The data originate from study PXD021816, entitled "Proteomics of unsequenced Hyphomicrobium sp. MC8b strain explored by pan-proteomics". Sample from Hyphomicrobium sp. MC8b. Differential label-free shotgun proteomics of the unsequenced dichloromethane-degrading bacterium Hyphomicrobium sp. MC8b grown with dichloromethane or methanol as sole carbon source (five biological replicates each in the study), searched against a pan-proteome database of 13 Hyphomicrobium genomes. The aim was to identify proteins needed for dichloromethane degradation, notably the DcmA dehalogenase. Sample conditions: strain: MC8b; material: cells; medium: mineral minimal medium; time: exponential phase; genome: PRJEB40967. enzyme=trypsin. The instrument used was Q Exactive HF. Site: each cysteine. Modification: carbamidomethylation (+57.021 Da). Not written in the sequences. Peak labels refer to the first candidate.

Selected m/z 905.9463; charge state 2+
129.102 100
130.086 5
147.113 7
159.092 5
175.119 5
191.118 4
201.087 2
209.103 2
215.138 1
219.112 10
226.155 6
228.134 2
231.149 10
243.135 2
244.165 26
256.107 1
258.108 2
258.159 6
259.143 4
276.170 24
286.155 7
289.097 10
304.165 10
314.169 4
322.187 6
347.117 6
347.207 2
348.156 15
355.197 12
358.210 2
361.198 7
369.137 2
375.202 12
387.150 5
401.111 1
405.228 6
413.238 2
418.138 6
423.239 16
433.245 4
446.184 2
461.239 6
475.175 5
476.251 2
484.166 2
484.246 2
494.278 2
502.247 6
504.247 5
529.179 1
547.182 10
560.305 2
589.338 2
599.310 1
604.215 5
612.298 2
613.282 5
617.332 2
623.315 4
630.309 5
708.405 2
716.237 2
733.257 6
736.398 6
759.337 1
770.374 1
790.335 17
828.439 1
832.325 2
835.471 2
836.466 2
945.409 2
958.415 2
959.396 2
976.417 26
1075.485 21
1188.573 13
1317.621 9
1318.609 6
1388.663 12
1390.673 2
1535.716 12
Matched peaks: 147.113 [y1], 244.165 [y2], 502.247 [y4], 630.309 [y5], 790.335 [y6], 976.417 [y7], 1075.485 [y8], 1188.573 [y9], 1317.621 [y10], 1388.663 [y11], 1535.716 [y12], 276.170 [b2], 423.239 [b3], 494.278 [b4], 623.315 [b5], 736.398 [b6], 835.471 [b7], 129.102 [y1-H2O], 130.086 [y1-NH3], 226.155 [y2-H2O], 355.197 [y3-H2O], 484.246 [y4-H2O], 612.298 [y5-H2O], 613.282 [y5-NH3], 958.415 [y7-H2O], 959.396 [y7-NH3], 258.159 [b2-H2O], 259.143 [b2-NH3], 405.228 [b3-H2O], 708.405 [a6], 191.118 [internal FA-CO], 201.087 [internal AE], 215.138 [internal EI-CO], 219.112 [internal FA], 243.135 [internal EI], 258.108 [internal QE], 286.155 [internal VW], 289.097 [internal CQ], 314.169 [internal AEI], 347.117 [internal WC], 347.207 [internal KFA], 348.156 [internal FAE], 369.137 [internal QEE-H2O], 387.150 [internal QEE], 413.238 [internal AEIV], 418.138 [internal CQE], 446.184 [internal VWC], 461.239 [internal FAEI], 475.175 [internal WCQ], 476.251 [internal KFAE], 547.182 [internal CQEE], 604.215 [internal WCQE], 159.092 [immonium W]
Sequences that fit:
1) FKFAEIVWCQEEPK, 99%
PTMs: only the fixed ones | Elemental formula: C85H123N19O23S | Precursor error: +1.1 ppm | Intensity explained: 82% | Cleavages seen: 11 of 13 | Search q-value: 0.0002 | Measured neutral mass: 1809.878 Da | Order not shown by the fragments: F1-K2